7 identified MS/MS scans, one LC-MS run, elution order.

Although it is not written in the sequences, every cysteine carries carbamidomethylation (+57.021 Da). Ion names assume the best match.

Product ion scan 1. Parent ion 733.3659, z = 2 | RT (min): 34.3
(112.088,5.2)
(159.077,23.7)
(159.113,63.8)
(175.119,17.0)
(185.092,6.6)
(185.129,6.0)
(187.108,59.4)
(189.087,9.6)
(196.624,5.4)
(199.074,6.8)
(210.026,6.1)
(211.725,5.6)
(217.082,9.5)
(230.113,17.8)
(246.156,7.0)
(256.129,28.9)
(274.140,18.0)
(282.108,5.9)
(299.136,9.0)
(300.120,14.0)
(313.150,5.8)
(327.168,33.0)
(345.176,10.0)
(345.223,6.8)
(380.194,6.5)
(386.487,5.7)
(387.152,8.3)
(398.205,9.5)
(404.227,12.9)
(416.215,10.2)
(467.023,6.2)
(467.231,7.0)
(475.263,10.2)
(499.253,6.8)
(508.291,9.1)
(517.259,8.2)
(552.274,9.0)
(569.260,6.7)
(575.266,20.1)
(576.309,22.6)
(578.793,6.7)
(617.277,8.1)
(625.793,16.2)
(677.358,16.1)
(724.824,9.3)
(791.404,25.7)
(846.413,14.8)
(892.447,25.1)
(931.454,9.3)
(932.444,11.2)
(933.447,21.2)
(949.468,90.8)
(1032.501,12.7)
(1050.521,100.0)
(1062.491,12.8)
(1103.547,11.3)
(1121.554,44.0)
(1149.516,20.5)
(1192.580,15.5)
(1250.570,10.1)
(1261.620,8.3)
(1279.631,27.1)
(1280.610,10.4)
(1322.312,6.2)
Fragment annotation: 175.12 is y_1 +R; 404.23 is y_3 +TQ; 475.26 is y_4 +A; 576.31 is y_5 +T; 677.36 is y_6 +T; 791.40 is y_7 +N; 892.45 is y_8 +T; 949.47 is y_9 +G; 1050.52 is y_10 +T; 1121.55 is y_11 +A; 1192.58 is y_12 +A; 1279.63 is y_13 +S; 187.11 is b_2 +SV; 274.14 is b_3 +S; 345.18 is b_4 +A; 416.22 is b_5 +A; 517.26 is b_6 +T; 1062.49 is b_12; 931.45 is y_9-H2O; 932.44 is y_9-NH3; 1032.50 is y_10-H2O; 1103.55 is y_11-H2O; 552.27 is y_11-H2O²⁺; 1261.62 is y_13-H2O; 256.13 is b_3-H2O; 327.17 is b_4-H2O; 398.21 is b_5-H2O; 499.25 is b_6-H2O; 159.11 is a_2; 159.08 is internal-SA; 230.11 is internal-TQ; 112.09 is immonium R-NH3
What it could be:
1. SVSAATGTNTTATQR, almost certain
Mods: none; Precursor mass error: +0.3 ppm; Order not shown by the fragments: S1-V2, T13-Q14

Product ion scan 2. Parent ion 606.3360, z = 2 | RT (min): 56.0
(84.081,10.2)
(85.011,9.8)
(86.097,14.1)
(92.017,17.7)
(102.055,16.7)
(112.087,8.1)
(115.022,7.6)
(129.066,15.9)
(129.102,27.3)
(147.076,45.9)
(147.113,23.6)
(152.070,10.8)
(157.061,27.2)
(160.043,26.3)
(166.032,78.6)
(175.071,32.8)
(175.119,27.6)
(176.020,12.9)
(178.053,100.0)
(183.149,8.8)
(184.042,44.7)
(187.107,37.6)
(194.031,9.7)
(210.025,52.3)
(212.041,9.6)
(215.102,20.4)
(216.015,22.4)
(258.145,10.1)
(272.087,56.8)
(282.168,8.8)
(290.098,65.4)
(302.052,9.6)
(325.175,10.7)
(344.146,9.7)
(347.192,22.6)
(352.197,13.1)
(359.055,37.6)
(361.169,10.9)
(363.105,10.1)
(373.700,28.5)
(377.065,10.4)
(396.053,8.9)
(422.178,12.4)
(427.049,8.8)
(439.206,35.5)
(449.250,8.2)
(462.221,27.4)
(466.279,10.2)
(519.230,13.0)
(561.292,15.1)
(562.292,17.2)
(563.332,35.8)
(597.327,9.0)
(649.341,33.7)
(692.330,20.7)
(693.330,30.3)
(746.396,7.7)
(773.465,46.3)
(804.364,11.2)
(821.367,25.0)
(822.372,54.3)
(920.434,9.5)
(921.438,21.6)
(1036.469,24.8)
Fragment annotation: 175.12 is y_1 +R; 466.28 is y_4 +PPP; 563.33 is y_5 +P; 773.47 is y_7 +PL; 439.21 is b_5; 649.34 is b_7 +PL; 325.18 is b_7²⁺; 746.40 is b_8 +P; 373.70 is b_8²⁺; 352.20 is y_3-NH3; 449.25 is y_4-NH3; 422.18 is b_5-NH3; 519.23 is b_6-NH3; 597.33 is parent-H2O²⁺; 86.10 is immonium L/I; 112.09 is immonium R-NH3
What it could be:
1. [-17.0265]-QGGGRPLPPPPR, highly likely
Mods: cyclisation to pyroglutamate on the N-terminus; Precursor mass error: +0.3 ppm; Order not shown by the fragments: Q1-R5, P6-L7
Likely interfering peptide: SSDVEMVDAEK (2+, m/z 605.27): 147.11 is y_1; 175.07 is b_2; 290.10 is b_3; 347.19 is y_3; 462.22 is y_4; 561.29 is y_5; 692.33 is y_6; 821.37 is y_7

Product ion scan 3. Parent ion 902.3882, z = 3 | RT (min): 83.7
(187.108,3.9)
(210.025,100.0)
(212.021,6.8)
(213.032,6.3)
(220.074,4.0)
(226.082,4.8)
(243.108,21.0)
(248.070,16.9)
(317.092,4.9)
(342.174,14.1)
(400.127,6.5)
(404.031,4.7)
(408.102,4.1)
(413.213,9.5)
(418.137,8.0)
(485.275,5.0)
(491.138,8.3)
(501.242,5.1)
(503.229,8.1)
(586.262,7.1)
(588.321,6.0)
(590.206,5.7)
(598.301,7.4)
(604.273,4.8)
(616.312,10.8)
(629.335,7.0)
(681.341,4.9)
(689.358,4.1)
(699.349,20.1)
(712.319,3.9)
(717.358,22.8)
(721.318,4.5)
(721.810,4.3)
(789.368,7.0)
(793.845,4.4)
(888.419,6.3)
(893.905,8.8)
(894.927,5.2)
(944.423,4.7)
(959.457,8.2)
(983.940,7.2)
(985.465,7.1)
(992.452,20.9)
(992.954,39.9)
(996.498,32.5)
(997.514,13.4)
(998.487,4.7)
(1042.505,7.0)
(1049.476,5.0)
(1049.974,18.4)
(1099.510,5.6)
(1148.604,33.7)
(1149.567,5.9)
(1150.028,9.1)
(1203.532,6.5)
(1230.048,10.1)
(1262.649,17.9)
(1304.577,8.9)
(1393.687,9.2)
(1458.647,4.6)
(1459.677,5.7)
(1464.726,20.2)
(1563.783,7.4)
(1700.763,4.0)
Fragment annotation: 629.34 is y_5; 789.37 is y_6 +C; 888.42 is y_7 +V; 1042.51 is y_9 +GP; 1458.65 is y_13; 1700.76 is y_15 +EL; 992.45 is y_18²⁺ +PGE; 1049.48 is y_19²⁺ +N; 248.07 is b_2 +SC; 408.10 is b_3 +C; 721.32 is y_13-NH3²⁺; 983.94 is y_18-NH3²⁺; 491.14 is b_4-H2O; 590.21 is b_5-H2O; 220.07 is a_2; 992.95 is y_18²⁺+i
What it could be:
1. SCCTVNPGEELCAANGPVCPDRNK, highly likely
Mods: only the fixed ones; Precursor mass error: -1.3 ppm; Order not shown by the fragments: S1-C2, T4-V5, P7-E9, E10-L11, C12-N15, G16-P17, P20-K24

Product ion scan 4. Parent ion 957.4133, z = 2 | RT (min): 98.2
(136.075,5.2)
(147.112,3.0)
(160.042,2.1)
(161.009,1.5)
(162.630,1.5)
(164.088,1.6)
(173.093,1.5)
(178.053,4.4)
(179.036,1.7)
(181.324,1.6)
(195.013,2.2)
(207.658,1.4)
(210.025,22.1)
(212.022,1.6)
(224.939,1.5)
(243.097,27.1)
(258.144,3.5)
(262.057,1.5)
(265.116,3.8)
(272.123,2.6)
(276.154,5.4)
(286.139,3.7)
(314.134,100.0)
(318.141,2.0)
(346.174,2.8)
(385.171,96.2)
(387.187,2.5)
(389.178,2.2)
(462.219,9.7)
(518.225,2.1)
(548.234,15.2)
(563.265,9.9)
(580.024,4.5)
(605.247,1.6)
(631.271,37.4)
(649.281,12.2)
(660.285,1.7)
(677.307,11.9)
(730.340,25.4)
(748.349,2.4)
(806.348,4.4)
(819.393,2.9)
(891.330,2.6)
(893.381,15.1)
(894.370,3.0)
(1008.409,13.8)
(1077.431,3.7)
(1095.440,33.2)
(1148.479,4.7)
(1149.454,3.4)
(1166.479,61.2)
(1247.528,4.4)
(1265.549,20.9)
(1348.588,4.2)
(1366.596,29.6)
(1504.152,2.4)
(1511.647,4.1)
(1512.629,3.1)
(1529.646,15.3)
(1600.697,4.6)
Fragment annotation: 147.11 is y_1 +K; 276.15 is y_2 +E; 462.22 is y_4 +GE; 563.27 is y_5 +T; 677.31 is y_6 +N; 806.35 is y_7 +E; 893.38 is y_8 +S; 1008.41 is y_9 +D; 1095.44 is y_10 +S; 1166.48 is y_11 +A; 1265.55 is y_12 +V; 1366.60 is y_13 +T; 1529.65 is y_14 +Y; 1600.70 is y_15 +A; 243.10 is b_2 +[+42.0106]-AE; 314.13 is b_3 +A; 385.17 is b_4 +A; 548.23 is b_5 +Y; 649.28 is b_6 +T; 748.35 is b_7 +V; 819.39 is b_8 +A; 258.14 is y_2-H2O; 387.19 is y_3-H2O; 660.29 is y_6-NH3; 1077.43 is y_10-H2O; 1149.45 is y_11-NH3; 1247.53 is y_12-H2O; 1348.59 is y_13-H2O; 1511.65 is y_14-H2O; 1512.63 is y_14-NH3; 631.27 is b_6-H2O; 730.34 is b_7-H2O; 286.14 is a_3; 265.12 is internal-YT; 272.12 is internal-EAA; 136.08 is immonium Y
What it could be:
1. [+42.0106]-AEAAYTVASDSENTGEEK, almost certain
Mods: acetylation on the N-terminus; Precursor mass error: -2.8 ppm; Order not shown by the fragments: A1-E2, G15-E16

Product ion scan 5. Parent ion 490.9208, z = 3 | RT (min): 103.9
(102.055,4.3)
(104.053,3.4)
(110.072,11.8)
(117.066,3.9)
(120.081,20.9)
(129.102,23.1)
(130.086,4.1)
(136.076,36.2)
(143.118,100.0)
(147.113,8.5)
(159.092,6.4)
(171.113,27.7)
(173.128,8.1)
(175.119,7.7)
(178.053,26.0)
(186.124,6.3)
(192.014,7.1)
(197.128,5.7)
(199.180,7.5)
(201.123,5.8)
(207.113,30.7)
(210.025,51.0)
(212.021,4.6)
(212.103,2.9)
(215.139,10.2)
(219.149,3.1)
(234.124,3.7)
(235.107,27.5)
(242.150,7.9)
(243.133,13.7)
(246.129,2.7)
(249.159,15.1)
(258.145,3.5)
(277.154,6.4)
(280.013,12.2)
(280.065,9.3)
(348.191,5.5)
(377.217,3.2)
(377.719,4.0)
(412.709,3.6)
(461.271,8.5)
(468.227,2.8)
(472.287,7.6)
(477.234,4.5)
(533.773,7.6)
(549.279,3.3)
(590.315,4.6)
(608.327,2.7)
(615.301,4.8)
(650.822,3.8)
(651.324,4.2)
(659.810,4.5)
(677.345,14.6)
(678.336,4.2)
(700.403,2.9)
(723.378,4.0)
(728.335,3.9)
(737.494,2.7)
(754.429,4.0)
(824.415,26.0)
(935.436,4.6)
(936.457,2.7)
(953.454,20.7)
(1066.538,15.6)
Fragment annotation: 147.11 is y_1 +K; 461.27 is y_4 +GKE; 590.32 is y_5 +E; 677.35 is y_6 +S; 824.42 is y_7 +F; 412.71 is y_7²⁺; 953.45 is y_8 +E; 477.23 is y_8²⁺; 1066.54 is y_9 +L; 533.77 is y_9²⁺; 615.30 is y_10²⁺ +Y; 650.82 is y_11²⁺ +A; 171.11 is b_2 +GI; 242.15 is b_3 +A; 129.10 is y_1-H2O; 130.09 is y_1-NH3; 258.15 is y_2-H2O; 935.44 is y_8-H2O; 468.23 is y_8-H2O²⁺; 143.12 is a_2; 186.12 is internal-GK; 207.11 is internal-AY-CO; 215.14 is internal-LE-CO; 235.11 is internal-AY; 243.13 is internal-LE; 249.16 is internal-YL-CO; 277.15 is internal-YL; 348.19 is internal-IAY; 102.06 is immonium E; 120.08 is immonium F; 136.08 is immonium Y; 651.32 is y_11²⁺+i
What it could be:
1. GIAYLEFSEGKEK, almost certain
Mods: none; Precursor mass error: +0.2 ppm; Order not shown by the fragments: G1-I2, G10-E12

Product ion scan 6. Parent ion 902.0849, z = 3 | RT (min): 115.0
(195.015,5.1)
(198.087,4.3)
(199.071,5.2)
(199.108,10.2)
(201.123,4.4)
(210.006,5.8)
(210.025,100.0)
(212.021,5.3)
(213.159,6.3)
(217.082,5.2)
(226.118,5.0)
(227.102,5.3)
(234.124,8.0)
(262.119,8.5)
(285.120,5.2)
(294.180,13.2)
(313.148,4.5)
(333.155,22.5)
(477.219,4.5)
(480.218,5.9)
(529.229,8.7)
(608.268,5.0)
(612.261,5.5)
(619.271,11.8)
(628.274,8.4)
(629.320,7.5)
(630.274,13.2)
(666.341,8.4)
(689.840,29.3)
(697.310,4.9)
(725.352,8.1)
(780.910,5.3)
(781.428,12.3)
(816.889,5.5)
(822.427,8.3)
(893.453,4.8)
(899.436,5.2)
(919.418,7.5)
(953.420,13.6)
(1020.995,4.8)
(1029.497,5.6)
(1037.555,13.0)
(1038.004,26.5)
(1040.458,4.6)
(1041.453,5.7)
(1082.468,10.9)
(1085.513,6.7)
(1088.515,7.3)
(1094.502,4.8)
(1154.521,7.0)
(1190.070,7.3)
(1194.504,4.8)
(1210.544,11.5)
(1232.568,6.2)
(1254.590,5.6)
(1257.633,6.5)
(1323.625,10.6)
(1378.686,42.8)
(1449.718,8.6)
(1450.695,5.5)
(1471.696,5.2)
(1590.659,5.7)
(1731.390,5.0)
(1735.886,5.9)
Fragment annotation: 294.18 is y_2 +FK; 666.34 is y_4 +WW; 822.43 is y_6 +GV; 1037.56 is y_8 +SK; 1378.69 is y_11 +PED; 689.84 is y_11²⁺; 1449.72 is y_12 +A; 725.35 is y_12²⁺; 1038.00 is y_18²⁺; 1088.52 is y_19²⁺ +T; 199.11 is b_2 +TP; 529.23 is b_5 +QSD; 630.27 is b_6 +T; 953.42 is b_9 +PPE; 1040.46 is b_10 +S; 1029.50 is y_18-NH3²⁺; 612.26 is b_6-H2O; 313.15 is internal-PQS; 1041.45 is b_10+i
What it could be:
1. TPQSDTPPESNTAPEDSKGVWWFK, highly likely
Mods: none; Precursor mass error: -4.6 ppm; Order not shown by the fragments: T1-P2, Q3-D5, P7-E9, N11-T12, P14-D16, S17-K18, G19-V20, F23-K24

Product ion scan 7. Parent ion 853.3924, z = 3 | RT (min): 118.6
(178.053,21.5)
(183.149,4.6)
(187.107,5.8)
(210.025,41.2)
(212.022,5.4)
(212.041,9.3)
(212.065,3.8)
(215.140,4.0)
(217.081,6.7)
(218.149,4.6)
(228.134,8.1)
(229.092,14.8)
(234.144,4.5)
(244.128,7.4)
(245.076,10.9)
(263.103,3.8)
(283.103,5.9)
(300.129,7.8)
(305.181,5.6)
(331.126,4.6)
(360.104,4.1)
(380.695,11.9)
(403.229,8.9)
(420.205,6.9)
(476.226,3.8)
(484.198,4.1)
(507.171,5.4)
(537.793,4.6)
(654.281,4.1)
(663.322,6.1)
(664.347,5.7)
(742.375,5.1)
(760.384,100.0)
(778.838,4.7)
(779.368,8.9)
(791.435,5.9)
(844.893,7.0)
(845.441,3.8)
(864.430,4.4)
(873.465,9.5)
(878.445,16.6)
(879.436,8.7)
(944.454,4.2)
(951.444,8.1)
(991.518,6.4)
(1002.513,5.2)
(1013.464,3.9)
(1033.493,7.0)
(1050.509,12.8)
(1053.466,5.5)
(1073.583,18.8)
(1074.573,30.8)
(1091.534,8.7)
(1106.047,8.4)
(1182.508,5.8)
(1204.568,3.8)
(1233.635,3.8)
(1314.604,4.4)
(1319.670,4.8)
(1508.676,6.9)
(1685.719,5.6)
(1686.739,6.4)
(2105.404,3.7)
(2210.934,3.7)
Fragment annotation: 234.14 is y_2 +SK; 305.18 is y_3 +A; 420.21 is y_4 +D; 663.32 is y_7 +SGV; 760.38 is y_8 +P; 380.70 is y_8²⁺; 873.47 is y_9 +I; 1002.51 is y_10 +E; 1508.68 is y_14; 229.09 is b_2 +NN; 300.13 is b_3 +A; 951.44 is b_9; 476.23 is b_9²⁺; 1050.51 is b_10 +V; 778.84 is b_14²⁺; 1685.72 is b_15 +E; 742.38 is y_8-H2O; 844.89 is y_16-H2O²⁺; 212.07 is b_2-NH3; 283.10 is b_3-NH3; 1033.49 is b_10-NH3; 217.08 is internal-DE-CO; 244.13 is internal-SGV; 245.08 is internal-DE; 263.10 is internal-FD; 360.10 is internal-DED; 507.17 is internal-FDED
What it could be:
1. NNAGFPHNVVFDEDEIPSGVDASK, highly likely
Mods: none; Precursor mass error: -6.5 ppm; Order not shown by the fragments: G4-V9, F11-D14, S18-V20, S23-K24

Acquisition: Organism of origin: Arabidopsis thaliana. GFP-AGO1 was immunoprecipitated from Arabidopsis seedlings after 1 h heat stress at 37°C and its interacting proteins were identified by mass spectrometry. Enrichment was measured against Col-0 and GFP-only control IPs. Sample details: material: seedlings, GFP immunoprecipitate. Proteins were cut into peptides with trypsin. Measurements were performed with Q Exactive Plus as the instrument.